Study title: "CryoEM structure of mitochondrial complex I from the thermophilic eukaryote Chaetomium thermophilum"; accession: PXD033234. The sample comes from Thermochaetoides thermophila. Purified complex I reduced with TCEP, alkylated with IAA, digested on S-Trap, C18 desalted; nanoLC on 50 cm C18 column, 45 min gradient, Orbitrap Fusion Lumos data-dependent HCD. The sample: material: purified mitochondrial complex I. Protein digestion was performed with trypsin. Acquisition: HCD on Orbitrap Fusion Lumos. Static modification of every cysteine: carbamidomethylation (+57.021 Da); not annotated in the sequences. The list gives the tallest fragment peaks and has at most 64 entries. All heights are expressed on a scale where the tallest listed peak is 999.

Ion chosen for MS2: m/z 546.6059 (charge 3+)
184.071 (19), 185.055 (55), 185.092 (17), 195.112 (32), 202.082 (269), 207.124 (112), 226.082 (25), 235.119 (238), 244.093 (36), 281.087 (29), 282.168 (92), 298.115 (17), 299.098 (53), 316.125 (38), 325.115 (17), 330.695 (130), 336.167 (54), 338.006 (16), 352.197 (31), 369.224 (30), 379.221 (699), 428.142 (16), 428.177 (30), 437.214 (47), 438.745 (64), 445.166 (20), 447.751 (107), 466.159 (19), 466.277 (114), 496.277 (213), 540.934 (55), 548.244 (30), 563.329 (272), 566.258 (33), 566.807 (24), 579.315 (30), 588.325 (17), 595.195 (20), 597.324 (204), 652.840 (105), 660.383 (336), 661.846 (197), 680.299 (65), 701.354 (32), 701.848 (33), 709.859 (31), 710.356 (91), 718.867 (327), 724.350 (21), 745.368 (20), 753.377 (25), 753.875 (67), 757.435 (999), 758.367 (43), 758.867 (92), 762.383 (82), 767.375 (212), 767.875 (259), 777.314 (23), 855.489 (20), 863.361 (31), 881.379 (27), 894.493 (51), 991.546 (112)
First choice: NSNETTPHPPPPPPR
Estimated confidence: 99%
Other possibilities: none
Calculated monoisotopic mass: 1636.7958 Da | Precursor error: +0.1 ppm | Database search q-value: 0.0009 | Termini: one end was not made by the enzyme
Peaks accounted for: y7 at 757.435; y7(2+) at 379.221; y6 at 660.383; y13(2+) at 718.867; y5 at 563.329; b2 at 202.082; int PH at 235.119; y9(2+) at 496.277; y11(2+) at 597.324; y12(2+) at 661.846; y6(2+) at 330.695; y4 at 466.277; y9 at 991.546; int PH-CO at 207.124; y8(2+) at 447.751; y12-H2O(2+) at 652.840; y5(2+) at 282.168; y13-NH3(2+) at 710.356; y14(2+) at 762.383; y14-NH3(2+) at 753.875; precursor-NH3(3+) at 540.934; b2-NH3 at 185.055; int TPH at 336.167; b3-NH3 at 299.098; y8 at 894.493; int TTPH at 437.214; b3 at 316.125; int NE at 244.093; int PP at 195.112; y13-H2O(2+) at 709.859; y3-NH3 at 352.197; b8-H2O at 863.361; y3 at 369.224; b8 at 881.379; y14-H2O(2+) at 753.377; int NE-H2O at 226.082; b4 at 445.166; b2-H2O at 184.071; y11-H2O(2+) at 588.325; b3-H2O at 298.115; b4-NH3 at 428.142